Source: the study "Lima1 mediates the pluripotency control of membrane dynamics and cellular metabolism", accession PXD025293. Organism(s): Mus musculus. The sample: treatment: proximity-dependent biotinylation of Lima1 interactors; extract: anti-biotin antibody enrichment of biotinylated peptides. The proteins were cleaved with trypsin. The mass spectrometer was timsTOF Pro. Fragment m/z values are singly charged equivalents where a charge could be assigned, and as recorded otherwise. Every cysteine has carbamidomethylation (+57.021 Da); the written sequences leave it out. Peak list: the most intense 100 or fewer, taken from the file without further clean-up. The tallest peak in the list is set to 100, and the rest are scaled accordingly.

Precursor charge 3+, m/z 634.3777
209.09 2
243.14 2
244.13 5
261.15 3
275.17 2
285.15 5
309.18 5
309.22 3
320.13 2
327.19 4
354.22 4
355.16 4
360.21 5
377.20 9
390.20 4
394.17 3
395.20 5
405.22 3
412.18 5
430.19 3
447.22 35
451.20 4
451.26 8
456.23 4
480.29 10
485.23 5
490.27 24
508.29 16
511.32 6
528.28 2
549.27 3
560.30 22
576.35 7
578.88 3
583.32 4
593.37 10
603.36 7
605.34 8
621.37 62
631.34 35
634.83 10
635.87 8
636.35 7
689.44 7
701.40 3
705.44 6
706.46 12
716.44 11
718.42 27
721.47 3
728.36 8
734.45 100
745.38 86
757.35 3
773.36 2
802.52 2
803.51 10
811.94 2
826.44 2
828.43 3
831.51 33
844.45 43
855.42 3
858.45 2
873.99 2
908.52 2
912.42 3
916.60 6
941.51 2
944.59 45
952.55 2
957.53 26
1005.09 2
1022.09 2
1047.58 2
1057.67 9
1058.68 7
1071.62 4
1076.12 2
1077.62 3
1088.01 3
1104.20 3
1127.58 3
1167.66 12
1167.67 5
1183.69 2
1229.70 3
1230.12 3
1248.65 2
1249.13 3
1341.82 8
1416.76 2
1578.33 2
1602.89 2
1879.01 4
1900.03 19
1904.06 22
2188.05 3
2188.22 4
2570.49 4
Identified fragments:
m/z 261.15: y(2)
m/z 390.20: y(3)
m/z 447.22: y(4)
m/z 560.30: y(5)
m/z 631.34: y(6)
m/z 745.38: y(7)
m/z 844.45: y(8)
m/z 957.53: y(9)
m/z 1167.67: y(11)
m/z 395.20: b(4)
m/z 508.29: b(5)
m/z 621.37: b(6)
m/z 734.45: b(7)
m/z 831.51: b(8)
m/z 944.59: b(9)
m/z 1057.67: b(10)
m/z 578.88: b(11)++
m/z 1341.82: b(13)
m/z 243.14: y(2)-H2O
m/z 244.13: y(2)-NH3
m/z 430.19: y(4)-NH3
m/z 728.36: y(7)-NH3
m/z 826.44: y(8)-H2O
m/z 377.20: b(4)-H2O
m/z 490.27: b(5)-H2O
m/z 603.36: b(6)-H2O
m/z 716.44: b(7)-H2O
m/z 480.29: a(5)
m/z 593.37: a(6)
m/z 706.46: a(7)
m/z 803.51: a(8)
m/z 916.60: a(9)
m/z 285.15: internal VNA
m/z 451.26: internal IHSL
m/z 1058.68: b(10) 13C
Plausible peptides:
  GIHSLLLPLLVNAIGENK (very high)
Formula: C87H149N23O24
Calculated monoisotopic mass: 1900.1146 Da
Precursor error: -1.7 ppm
Bond coverage: 13 of 17
Protein's organism: Mus musculus
Measured neutral mass: 1900.111 Da